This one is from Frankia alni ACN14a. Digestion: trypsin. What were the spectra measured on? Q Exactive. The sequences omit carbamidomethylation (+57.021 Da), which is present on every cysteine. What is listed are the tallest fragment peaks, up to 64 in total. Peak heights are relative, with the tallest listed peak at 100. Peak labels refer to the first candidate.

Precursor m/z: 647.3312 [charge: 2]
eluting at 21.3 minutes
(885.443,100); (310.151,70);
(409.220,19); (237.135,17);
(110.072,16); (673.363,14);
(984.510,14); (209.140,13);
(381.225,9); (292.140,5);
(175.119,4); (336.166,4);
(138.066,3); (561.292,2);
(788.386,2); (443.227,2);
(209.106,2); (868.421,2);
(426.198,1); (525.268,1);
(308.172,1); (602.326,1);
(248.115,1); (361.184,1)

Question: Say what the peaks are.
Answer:
175.119  y1
361.184  y3
602.326  y6
673.363  y7
788.386  y8
885.443  y9
443.227  y9^2
984.510  y10
561.292  y11^2
310.151  b3
409.220  b4
868.421  y9-NH3
292.140  b3-H2O
381.225  a4
209.140  int HV-CO
237.135  int HV
308.172  int AHV
426.198  int PDAAA
525.268  int PDAAAV
110.072  imm H

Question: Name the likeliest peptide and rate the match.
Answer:
  TAHVPDAAAVGER (prob. 99%)

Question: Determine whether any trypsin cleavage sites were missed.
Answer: Missed cleavages: none.

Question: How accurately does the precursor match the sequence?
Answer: Calculated m/z 647.3309 implies an error of +0.4 ppm.